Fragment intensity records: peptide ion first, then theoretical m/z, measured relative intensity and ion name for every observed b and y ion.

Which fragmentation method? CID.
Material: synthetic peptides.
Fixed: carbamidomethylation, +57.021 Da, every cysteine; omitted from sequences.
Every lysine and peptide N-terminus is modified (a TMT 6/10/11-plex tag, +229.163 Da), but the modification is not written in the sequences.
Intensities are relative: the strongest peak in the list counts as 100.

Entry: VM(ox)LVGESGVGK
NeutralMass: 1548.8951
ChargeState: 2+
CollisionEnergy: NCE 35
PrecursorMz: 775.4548
Peak m/z,Abund,Ion
329.24,30,b1+
376.28,13,y1+
433.30,38,y2+
476.27,16,b2+
532.37,11,y3+
589.39,43,y4+
611.34,2,y10++
676.42,59,y5+
688.43,47,b4+
745.45,30,b5+
805.46,11,y6+
862.48,100,y7+
874.49,29,b6+
961.55,42,y8+
1018.54,5,b8+
1074.64,17,y9+
1117.61,13,b9+
1174.63,5,b10+
1221.67,18,y10+

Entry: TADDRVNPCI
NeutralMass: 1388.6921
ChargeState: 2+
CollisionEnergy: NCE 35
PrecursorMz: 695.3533
Peak m/z,Abund,Ion
331.22,6,b1+
394.71,12,b5++
402.26,6,b2+
444.24,5,b6++
494.73,1,y8++
503.23,18,y4+
517.28,93,b3+
530.25,2,y9++
549.79,3,b8++
602.30,7,y5+
629.81,23,b9++
632.31,45,b4+
758.40,45,y6+
788.41,10,b5+
873.42,100,y7+
887.48,11,b6+
988.45,5,y8+
1059.49,9,y9+

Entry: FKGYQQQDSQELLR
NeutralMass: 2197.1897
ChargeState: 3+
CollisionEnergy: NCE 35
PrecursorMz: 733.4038
Peak m/z,Abund,Ion
288.20,2,y2+
367.75,9,b2++
377.24,8,b1+
396.26,10,b3++
401.29,18,y3+
477.79,34,b4++
530.33,9,y4+
541.82,68,b5++
605.85,52,b6++
658.39,5,y5+
669.88,48,b7++
704.35,1,y11++
727.40,3,b8++
745.42,100,y6+
770.91,11,b9++
791.52,3,b3+
834.94,19,b10++
860.45,25,y7+
899.46,59,b11++
911.49,24,y13++
954.58,9,b4+
956.00,68,b12++
988.51,18,y8+
1012.55,59,b13++
1082.64,11,b5+
1116.56,19,y9+
1210.70,3,b6+
1244.62,7,y10+
1464.71,5,y12+

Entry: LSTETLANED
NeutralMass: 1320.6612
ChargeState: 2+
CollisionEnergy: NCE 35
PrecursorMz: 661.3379
Peak m/z,Abund,Ion
263.09,17,y2+
343.25,10,b1+
377.13,30,y3+
430.29,7,b2+
448.17,40,y4+
531.33,17,b3+
561.25,23,y5+
761.42,33,b5+
791.34,7,y7+
874.51,97,b6+
945.55,100,b7+
979.42,3,y9+
1059.59,37,b8+